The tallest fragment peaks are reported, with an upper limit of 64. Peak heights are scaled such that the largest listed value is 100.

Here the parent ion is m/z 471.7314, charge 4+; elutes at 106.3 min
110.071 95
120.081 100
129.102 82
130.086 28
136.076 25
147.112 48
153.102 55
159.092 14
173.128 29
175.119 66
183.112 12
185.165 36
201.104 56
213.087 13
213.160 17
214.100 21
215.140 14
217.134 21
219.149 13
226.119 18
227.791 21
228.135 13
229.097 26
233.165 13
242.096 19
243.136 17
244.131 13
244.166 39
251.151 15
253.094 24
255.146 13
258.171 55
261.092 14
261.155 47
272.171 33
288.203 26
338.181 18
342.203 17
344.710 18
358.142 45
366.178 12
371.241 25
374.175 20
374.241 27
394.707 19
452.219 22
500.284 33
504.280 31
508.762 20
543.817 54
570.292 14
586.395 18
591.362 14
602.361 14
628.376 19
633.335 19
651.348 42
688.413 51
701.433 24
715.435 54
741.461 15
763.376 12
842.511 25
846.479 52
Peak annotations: immonium F = 120.081, immonium H = 110.071, y1 = 175.119, y5 = 651.348, y4 = 504.280, a2 = 173.128, y2 = 288.203, y7 2+ = 452.219, b4-H2O 2+ = 217.134, y8 2+ = 508.762, y6 2+ = 394.707, y5-H2O = 633.335, b3 = 338.181, y4-NH3 2+ = 244.131, int(HLD) = 366.178, b2-H2O = 183.112
Call: SLHLDGNMLDHFSELR (0.99)
Chemical formula: C81H126N24O26S | Precursor error: -1.6 ppm | Bond coverage: 8 of 15 | From protein: Clustered mitochondria protein homolog (Cluh, Q5SW19) | Precursor neutral mass: 1882.896 Da | Peptide ends: one end was not made by the enzyme | Order taken from the database: S1-H3, L4-M8, S13-E14

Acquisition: Sample: Mus musculus. For digestion, trypsin was used. MS2 spectra: HCD, acquired on Orbitrap Exploris 480.